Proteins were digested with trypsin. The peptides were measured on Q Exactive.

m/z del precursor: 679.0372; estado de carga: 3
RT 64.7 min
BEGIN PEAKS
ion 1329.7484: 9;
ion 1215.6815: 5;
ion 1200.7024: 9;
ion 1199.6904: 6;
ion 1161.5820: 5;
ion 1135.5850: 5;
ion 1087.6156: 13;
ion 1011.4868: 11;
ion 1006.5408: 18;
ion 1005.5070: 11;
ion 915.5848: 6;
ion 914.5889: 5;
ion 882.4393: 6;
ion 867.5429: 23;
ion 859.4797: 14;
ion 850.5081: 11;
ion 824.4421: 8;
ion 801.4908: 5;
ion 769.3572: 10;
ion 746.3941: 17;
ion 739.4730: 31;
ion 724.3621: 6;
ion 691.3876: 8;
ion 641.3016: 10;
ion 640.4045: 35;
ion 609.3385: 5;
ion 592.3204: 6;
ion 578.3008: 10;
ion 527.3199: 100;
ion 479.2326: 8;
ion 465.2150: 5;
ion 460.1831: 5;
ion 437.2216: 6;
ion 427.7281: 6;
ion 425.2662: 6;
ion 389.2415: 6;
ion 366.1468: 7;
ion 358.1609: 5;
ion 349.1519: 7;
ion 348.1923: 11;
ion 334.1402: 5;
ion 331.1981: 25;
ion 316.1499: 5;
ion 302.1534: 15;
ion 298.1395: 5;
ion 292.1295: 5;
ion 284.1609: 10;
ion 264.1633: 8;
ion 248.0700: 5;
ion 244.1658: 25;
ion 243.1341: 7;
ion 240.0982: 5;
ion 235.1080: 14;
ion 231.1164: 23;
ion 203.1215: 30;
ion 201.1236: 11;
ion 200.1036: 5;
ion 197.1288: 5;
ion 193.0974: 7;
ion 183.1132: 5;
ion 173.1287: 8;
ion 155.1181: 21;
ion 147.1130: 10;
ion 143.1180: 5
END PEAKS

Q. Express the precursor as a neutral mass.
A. By the relation M = (m/z − 1.00728) × 3, M is 2034.090 Da.

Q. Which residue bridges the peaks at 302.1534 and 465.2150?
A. Spacing 163.0616 -> tyrosine (Y), residue mass 163.0633.

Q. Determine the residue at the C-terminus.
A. Lysine (K)

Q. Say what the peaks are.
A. 147.11 -> y1+, 197.13 -> internal PV, 203.12 -> a2+, 231.12 -> b2+, 235.11 -> internal AY, 243.13 -> internal LE, 244.17 -> y2+, 264.16 -> y5++, 284.16 -> internal PVS, 292.13 -> internal YQ, 302.15 -> b3+, 331.20 -> y3+, 348.19 -> internal AYL, 349.15 -> internal QGY, 366.15 -> internal MAY, 425.27 -> y8-H2O++, 437.22 -> a4+, 465.22 -> b4+, 479.23 -> internal MAYL, 527.32 -> y5+, 578.30 -> b5+, 640.40 -> y6+, 691.39 -> b6+, 739.47 -> y7+, 850.51 -> y8-NH3+, 1005.51 -> b9+, 1087.62 -> y10+, 1215.68 -> y11+

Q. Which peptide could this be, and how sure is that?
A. VMAYLLEQGYQVIPVSPK
Est. probability: 99%

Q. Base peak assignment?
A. At m/z 527.3199 the ion is y5+, which denotes the last 5 residues (PVSPK), charge 1+.

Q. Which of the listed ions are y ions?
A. y1, y2, y3, y5, y6, y7, y10 and y11.

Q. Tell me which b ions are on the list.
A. b2, b3, b4, b5, b6 and b9.